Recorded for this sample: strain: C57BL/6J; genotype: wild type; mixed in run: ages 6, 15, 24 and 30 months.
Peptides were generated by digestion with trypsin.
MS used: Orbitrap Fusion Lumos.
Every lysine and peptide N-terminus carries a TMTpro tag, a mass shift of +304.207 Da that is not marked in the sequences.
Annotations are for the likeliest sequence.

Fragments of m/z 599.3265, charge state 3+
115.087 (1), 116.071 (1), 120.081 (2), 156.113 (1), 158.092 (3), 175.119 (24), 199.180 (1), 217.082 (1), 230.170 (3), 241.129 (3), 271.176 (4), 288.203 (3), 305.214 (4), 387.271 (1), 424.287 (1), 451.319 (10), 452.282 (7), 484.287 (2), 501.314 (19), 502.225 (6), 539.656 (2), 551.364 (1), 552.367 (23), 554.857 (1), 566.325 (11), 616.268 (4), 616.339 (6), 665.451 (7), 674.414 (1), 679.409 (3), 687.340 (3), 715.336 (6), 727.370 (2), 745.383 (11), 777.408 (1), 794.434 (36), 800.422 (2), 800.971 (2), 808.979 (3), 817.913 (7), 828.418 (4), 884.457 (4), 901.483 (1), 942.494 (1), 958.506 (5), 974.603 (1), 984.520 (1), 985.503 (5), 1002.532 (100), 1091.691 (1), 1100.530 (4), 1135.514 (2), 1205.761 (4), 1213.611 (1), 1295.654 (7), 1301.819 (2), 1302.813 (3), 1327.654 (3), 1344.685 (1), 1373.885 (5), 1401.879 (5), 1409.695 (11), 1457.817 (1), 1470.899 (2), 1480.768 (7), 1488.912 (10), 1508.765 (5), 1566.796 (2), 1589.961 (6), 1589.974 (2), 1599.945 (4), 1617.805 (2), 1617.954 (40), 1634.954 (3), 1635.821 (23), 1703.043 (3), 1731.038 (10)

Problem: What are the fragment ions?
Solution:
120.081 imm. F
158.092 y1-NH3+
175.119 y1+
217.082 DT internal
271.176 y2-NH3+
288.203 y2+
305.214 whole tag
387.271 y3+
424.287 a1+
452.282 b1+
484.287 y4-NH3+
501.314 y4+
502.225 DTRE internal
566.325 b2+
616.339 y5+
679.409 b3+
727.370 y6-H2O+
745.383 y6+
777.408 b4-NH3+
794.434 b4+
884.457 y7-NH3+
901.483 y7+
984.520 y8-H2O+
985.503 y8-NH3+
1002.532 y8+
1100.530 y9-NH3+
1213.611 y10-NH3+
1295.654 b8+
1327.654 y11-NH3+
1344.685 y11+
1409.695 b9+
1480.768 a10+
1508.765 b10+

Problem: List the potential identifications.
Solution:
1. FNLDTREDNVIR, probability 99%

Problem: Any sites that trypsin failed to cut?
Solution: 1, C-terminal to R6.

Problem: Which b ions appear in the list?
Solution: b1, b2, b3, b4, b8, b9 and b10.

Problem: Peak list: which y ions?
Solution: y1, y2, y3, y4, y5, y6, y7, y8 and y11.